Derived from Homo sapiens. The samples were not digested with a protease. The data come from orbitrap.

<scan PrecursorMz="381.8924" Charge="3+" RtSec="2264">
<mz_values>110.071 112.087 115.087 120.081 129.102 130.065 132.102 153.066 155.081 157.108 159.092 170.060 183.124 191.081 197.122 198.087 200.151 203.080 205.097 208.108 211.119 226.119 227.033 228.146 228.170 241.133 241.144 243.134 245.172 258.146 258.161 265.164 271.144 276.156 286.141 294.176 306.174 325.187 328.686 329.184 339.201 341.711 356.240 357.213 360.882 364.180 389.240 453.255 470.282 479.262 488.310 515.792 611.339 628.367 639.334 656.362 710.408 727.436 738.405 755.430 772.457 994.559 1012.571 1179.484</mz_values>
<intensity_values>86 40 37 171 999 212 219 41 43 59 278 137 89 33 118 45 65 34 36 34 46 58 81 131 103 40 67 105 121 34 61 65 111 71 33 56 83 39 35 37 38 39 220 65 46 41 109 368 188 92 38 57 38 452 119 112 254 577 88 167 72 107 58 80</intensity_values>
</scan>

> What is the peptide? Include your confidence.
1. RAKNWVKEL (confidence 99%)

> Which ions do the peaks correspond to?
112.087 [R-NH3 immonium], 132.102 [y1], 159.092 [W immonium], 200.151 [a2], 211.119 [b2-NH3], 228.146 [b2], 243.134 [y2-H2O], 328.686 [b5^2], 329.184 [y5-NH3^2], 339.201 [int. VKE-H2O], 356.240 [b3], 357.213 [int. VKE], 389.240 [y3], 453.255 [b4-NH3], 470.282 [b4], 488.310 [y4], 628.367 [a5], 639.334 [b5-NH3], 656.362 [b5], 727.436 [a6], 738.405 [b6-NH3], 755.430 [b6], 994.559 [b8-H2O], 1012.571 [b8]

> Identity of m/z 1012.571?
That peak, m/z 1012.571, is b8: the first 8 residues (RAKNWVKE), charge 1+.